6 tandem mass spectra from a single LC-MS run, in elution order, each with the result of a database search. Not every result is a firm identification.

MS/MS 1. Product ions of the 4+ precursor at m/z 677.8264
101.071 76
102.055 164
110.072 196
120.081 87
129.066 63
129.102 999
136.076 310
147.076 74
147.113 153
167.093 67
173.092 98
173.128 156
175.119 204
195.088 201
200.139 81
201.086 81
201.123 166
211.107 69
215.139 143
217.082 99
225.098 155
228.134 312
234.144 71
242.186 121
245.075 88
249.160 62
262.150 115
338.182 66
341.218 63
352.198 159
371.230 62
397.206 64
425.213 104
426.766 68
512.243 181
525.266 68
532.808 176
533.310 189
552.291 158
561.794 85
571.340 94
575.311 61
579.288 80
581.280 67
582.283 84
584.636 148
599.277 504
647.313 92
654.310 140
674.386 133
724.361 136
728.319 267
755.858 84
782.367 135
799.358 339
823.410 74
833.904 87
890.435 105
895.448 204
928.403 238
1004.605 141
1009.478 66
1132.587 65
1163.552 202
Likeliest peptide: LKEEGNEQFKKGDYIEAESSYSR as its M+1 isotope - 0.85
Chemical formula: C117H179N31O43
Calculated monoisotopic mass: 2706.2773 Da
Explained intensity: 33%
Organism: Homo sapiens
Matched peaks:
101.071 76 immonium Q
102.055 164 immonium E
110.072 196 ?
120.081 87 immonium F
129.066 63 ?
129.102 999 ?
136.076 310 immonium Y
147.076 74 ?
147.113 153 ?
167.093 67 ?
173.092 98 ?
173.128 156 ?
175.119 204 y1
195.088 201 ?
200.139 81 ?
201.086 81 ?
201.123 166 ?
211.107 69 ?
215.139 143 ?
217.082 99 ?
225.098 155 ?
228.134 312 ?
234.144 71 ?
242.186 121 b2
245.075 88 ?
249.160 62 ?
262.150 115 y2
338.182 66 ?
341.218 63 ?
352.198 159 ?
371.230 62 b3
397.206 64 ?
425.213 104 y3
426.766 68 ?
512.243 181 y4
525.266 68 ?
532.808 176 ?
533.310 189 ?
552.291 158 ?
561.794 85 ?
571.340 94 ?
575.311 61 ?
579.288 80 ?
581.280 67 ?
582.283 84 ?
584.636 148 ?
599.277 504 y5
647.313 92 ?
654.310 140 b6-NH3
674.386 133 ?
724.361 136 ?
728.319 267 y6
755.858 84 ?
782.367 135 b7-H2O
799.358 339 y7
823.410 74 ?
833.904 87 b14 2+
890.435 105 ?
895.448 204 ?
928.403 238 y8
1004.605 141 ?
1009.478 66 ?
1132.587 65 ?
1163.552 202 ?

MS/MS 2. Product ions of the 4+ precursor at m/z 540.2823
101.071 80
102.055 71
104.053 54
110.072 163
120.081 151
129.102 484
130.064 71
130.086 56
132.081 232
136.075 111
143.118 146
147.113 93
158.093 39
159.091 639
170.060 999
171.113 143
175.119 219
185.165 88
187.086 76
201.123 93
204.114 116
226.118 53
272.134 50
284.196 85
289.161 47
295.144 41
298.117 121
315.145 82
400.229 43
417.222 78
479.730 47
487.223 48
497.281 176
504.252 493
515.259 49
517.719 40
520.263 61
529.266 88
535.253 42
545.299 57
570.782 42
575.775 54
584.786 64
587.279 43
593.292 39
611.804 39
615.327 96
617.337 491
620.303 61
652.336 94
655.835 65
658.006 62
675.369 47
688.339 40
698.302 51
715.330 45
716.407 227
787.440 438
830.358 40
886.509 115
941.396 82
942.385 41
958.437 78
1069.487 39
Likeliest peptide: WQVSREDQDKVAVLSQNR - 0.99
Chemical formula: C91H148N30O31
Calculated monoisotopic mass: 2157.0927 Da
Explained intensity: 42%
Organism: Homo sapiens
Matched peaks:
101.071 80 immonium Q
102.055 71 immonium E
104.053 54 ?
110.072 163 ?
120.081 151 ?
129.102 484 ?
130.064 71 ?
130.086 56 ?
132.081 232 ?
136.075 111 ?
143.118 146 ?
147.113 93 ?
158.093 39 y1-NH3
159.091 639 immonium W
170.060 999 ?
171.113 143 ?
175.119 219 y1
185.165 88 ?
187.086 76 ?
201.123 93 ?
204.114 116 ?
226.118 53 ?
272.134 50 y2-NH3
284.196 85 internal-AVL
289.161 47 y2
295.144 41 ?
298.117 121 b2-NH3
315.145 82 b2
400.229 43 ?
417.222 78 y3
479.730 47 ?
487.223 48 y4-NH3
497.281 176 ?
504.252 493 y4
515.259 49 ?
517.719 40 ?
520.263 61 ?
529.266 88 ?
535.253 42 ?
545.299 57 ?
570.782 42 ?
575.775 54 ?
584.786 64 ?
587.279 43 ?
593.292 39 ?
611.804 39 ?
615.327 96 y16 3+
617.337 491 y5
620.303 61 ?
652.336 94 ?
655.835 65 ?
658.006 62 y17 3+
675.369 47 ?
688.339 40 ?
698.302 51 ?
715.330 45 ?
716.407 227 y6
787.440 438 y7
830.358 40 ?
886.509 115 y8
941.396 82 ?
942.385 41 ?
958.437 78 ?
1069.487 39 ?

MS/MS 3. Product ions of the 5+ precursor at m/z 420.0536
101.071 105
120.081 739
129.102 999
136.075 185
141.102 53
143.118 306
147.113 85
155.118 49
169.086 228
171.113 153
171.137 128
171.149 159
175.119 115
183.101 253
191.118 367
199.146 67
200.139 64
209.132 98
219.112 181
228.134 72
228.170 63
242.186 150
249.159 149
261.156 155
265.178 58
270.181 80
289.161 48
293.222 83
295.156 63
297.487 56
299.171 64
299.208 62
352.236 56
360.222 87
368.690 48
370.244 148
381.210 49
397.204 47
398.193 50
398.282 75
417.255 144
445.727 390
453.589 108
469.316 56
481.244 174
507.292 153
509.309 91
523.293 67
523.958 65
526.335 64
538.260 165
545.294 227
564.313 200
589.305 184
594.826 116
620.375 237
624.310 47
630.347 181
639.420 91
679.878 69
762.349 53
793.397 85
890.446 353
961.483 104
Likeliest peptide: LKVGLQVVAVKAPGFGDNRK - 0.98
Chemical formula: C95H162N28O25
Calculated monoisotopic mass: 2095.2266 Da
Explained intensity: 53%
Organism: Homo sapiens
Matched peaks:
101.071 105 immonium Q
120.081 739 immonium F
129.102 999 y1-H2O
136.075 185 ?
141.102 53 ?
143.118 306 ?
147.113 85 y1
155.118 49 ?
169.086 228 ?
171.113 153 ?
171.137 128 ?
171.149 159 ?
175.119 115 ?
183.101 253 ?
191.118 367 ?
199.146 67 ?
200.139 64 ?
209.132 98 y3 2+
219.112 181 ?
228.134 72 ?
228.170 63 ?
242.186 150 b2
249.159 149 ?
261.156 155 ?
265.178 58 ?
270.181 80 internal-VGL
289.161 48 ?
293.222 83 ?
295.156 63 y5 2+
297.487 56 y8 3+
299.171 64 internal-GLQ
299.208 62 internal-AVK
352.236 56 ?
360.222 87 ?
368.690 48 y6 2+
370.244 148 internal-AVKA
381.210 49 ?
397.204 47 y7 2+
398.193 50 ?
398.282 75 ?
417.255 144 y3
445.727 390 y8 2+
453.589 108 y13 3+
469.316 56 ?
481.244 174 y9 2+
507.292 153 ?
509.309 91 ?
523.293 67 ?
523.958 65 ?
526.335 64 ?
538.260 165 ?
545.294 227 y10 2+
564.313 200 ?
589.305 184 y5
594.826 116 y11 2+
620.375 237 ?
624.310 47 ?
630.347 181 y12 2+
639.420 91 b6
679.878 69 y13 2+
762.349 53 ?
793.397 85 y7
890.446 353 y8
961.483 104 y9

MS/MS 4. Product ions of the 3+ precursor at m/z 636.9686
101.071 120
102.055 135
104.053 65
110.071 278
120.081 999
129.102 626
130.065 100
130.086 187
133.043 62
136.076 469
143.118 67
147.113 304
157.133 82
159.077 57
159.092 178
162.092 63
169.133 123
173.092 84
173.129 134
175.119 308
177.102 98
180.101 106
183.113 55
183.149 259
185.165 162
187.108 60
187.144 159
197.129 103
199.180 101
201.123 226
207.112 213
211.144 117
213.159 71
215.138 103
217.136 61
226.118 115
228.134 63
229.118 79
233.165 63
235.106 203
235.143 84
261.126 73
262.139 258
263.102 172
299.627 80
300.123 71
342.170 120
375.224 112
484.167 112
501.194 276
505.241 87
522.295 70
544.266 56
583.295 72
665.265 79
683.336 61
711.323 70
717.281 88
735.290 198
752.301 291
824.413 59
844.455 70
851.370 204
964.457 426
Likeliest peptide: FSPNSSN[Deamidated]PIIVSC[Carbamidomethyl]GWDK - 0.55; else FSPN[Deamidated]SSNPIIVSC[Carbamidomethyl]GWDK - 0.40
Organism: Homo sapiens
Matched peaks (first sequence):
101.071 120 ?
102.055 135 ?
104.053 65 ?
110.071 278 ?
120.081 999 immonium F
129.102 626 y1-H2O
130.065 100 ?
130.086 187 y1-NH3
133.043 62 immonium C(cam)
136.076 469 ?
143.118 67 ?
147.113 304 y1
157.133 82 ?
159.077 57 ?
159.092 178 immonium W
162.092 63 ?
169.133 123 ?
173.092 84 ?
173.129 134 ?
175.119 308 ?
177.102 98 ?
180.101 106 ?
183.113 55 ?
183.149 259 ?
185.165 162 ?
187.108 60 ?
187.144 159 ?
197.129 103 ?
199.180 101 ?
201.123 226 ?
207.112 213 a2
211.144 117 ?
213.159 71 ?
215.138 103 ?
217.136 61 ?
226.118 115 ?
228.134 63 ?
229.118 79 ?
233.165 63 ?
235.106 203 b2
235.143 84 ?
261.126 73 ?
262.139 258 y2
263.102 172 ?
299.627 80 ?
300.123 71 ?
342.170 120 ?
375.224 112 ?
484.167 112 ?
501.194 276 internal-PNSSN[Deamidated]
505.241 87 y4
522.295 70 ?
544.266 56 ?
583.295 72 ?
665.265 79 y5
683.336 61 ?
711.323 70 ?
717.281 88 b7-H2O
735.290 198 b7
752.301 291 y6
824.413 59 ?
844.455 70 ?
851.370 204 y7
964.457 426 y8

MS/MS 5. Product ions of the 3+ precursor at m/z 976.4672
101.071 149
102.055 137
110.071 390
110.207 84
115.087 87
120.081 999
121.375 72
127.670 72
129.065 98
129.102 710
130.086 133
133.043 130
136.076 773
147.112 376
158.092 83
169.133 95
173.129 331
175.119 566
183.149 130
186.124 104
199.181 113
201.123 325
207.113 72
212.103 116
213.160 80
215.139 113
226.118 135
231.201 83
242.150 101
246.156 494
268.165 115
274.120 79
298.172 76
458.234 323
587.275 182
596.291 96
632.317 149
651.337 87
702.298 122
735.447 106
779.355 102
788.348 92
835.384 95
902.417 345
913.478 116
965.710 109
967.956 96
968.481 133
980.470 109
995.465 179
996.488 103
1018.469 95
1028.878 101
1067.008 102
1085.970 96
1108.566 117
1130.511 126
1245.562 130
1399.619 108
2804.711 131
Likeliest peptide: YPNKYESIIATLC[Carbamidomethyl]ENLDSLDEPDAR as its M+1 isotope - 0.50; else YPNKYESIIATLC[Carbamidomethyl]EN[Deamidated]LDSLDEPDAR - 0.40
Organism: Homo sapiens
Matched peaks (first sequence):
101.071 149 ?
102.055 137 immonium E
110.071 390 ?
110.207 84 ?
115.087 87 ?
120.081 999 ?
121.375 72 ?
127.670 72 ?
129.065 98 ?
129.102 710 ?
130.086 133 ?
133.043 130 immonium C(cam)
136.076 773 immonium Y
147.112 376 ?
158.092 83 y1-NH3
169.133 95 ?
173.129 331 ?
175.119 566 y1
183.149 130 ?
186.124 104 ?
199.181 113 ?
201.123 325 ?
207.113 72 ?
212.103 116 ?
213.160 80 ?
215.139 113 ?
226.118 135 ?
231.201 83 ?
242.150 101 ?
246.156 494 y2
268.165 115 ?
274.120 79 ?
298.172 76 ?
458.234 323 y4
587.275 182 y5
596.291 96 ?
632.317 149 b11-NH3 2+
651.337 87 ?
702.298 122 y6
735.447 106 ?
779.355 102 ?
788.348 92 ?
835.384 95 ?
902.417 345 y8
913.478 116 ?
965.710 109 ?
967.956 96 ?
968.481 133 ?
980.470 109 ?
995.465 179 b8
996.488 103 ?
1018.469 95 ?
1028.878 101 ?
1067.008 102 ?
1085.970 96 ?
1108.566 117 b9
1130.511 126 y10
1245.562 130 ?
1399.619 108 ?
2804.711 131 ?

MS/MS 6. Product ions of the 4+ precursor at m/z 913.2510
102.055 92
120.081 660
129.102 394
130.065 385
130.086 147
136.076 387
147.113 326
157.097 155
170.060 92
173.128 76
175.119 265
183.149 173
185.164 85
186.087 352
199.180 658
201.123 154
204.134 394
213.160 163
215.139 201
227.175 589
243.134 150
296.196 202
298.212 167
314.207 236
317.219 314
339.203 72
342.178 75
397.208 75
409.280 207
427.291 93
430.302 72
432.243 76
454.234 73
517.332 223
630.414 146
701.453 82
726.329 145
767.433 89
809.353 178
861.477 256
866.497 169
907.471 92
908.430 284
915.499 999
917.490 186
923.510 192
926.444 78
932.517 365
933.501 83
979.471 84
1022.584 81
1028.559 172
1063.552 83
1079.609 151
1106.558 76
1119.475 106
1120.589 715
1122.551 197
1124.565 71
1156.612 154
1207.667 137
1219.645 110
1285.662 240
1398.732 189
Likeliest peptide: LIAPVAEEEATVPNNKITVVGVGQVGMAC[Carbamidomethyl]AISILGK as its M+1 isotope - 0.85
Chemical formula: C160H274N42O50S2
Calculated monoisotopic mass: 3647.9630 Da
Explained intensity: 59%
Organism: Homo sapiens
Matched peaks:
102.055 92 immonium E
120.081 660 ?
129.102 394 y1-H2O
130.065 385 ?
130.086 147 y1-NH3
136.076 387 ?
147.113 326 y1
157.097 155 internal-VG
170.060 92 ?
173.128 76 internal-TV-CO
175.119 265 ?
183.149 173 ?
185.164 85 ?
186.087 352 internal-GQ
199.180 658 a2
201.123 154 internal-TV
204.134 394 y2
213.160 163 ?
215.139 201 internal-IT
227.175 589 b2
243.134 150 ?
296.196 202 internal-ITV-H2O
298.212 167 b3
314.207 236 internal-ITV
317.219 314 y3
339.203 72 internal-APVA
342.178 75 internal-GVGQ
397.208 75 internal-PVAE
409.280 207 ?
427.291 93 internal-ISIL
430.302 72 y4
432.243 76 ?
454.234 73 ?
517.332 223 y5
630.414 146 y6
701.453 82 y7
726.329 145 ?
767.433 89 ?
809.353 178 ?
861.477 256 y8
866.497 169 ?
907.471 92 ?
908.430 284 ?
915.499 999 y9-NH3
917.490 186 ?
923.510 192 ?
926.444 78 ?
932.517 365 y9
933.501 83 ?
979.471 84 ?
1022.584 81 ?
1028.559 172 ?
1063.552 83 y10
1079.609 151 ?
1106.558 76 b11-H2O
1119.475 106 ?
1120.589 715 y11
1122.551 197 ?
1124.565 71 b11
1156.612 154 y23-NH3 2+
1207.667 137 ?
1219.645 110 y12
1285.662 240 ?
1398.732 189 ?

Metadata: In terms of species, the sample is from Homo sapiens. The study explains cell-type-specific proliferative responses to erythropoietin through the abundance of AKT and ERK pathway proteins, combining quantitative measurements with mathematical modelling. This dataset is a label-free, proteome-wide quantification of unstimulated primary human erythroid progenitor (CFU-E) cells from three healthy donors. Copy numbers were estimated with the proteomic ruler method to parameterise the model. The peptides come from proteins digested with trypsin. The spectra were recorded with HCD fragmentation.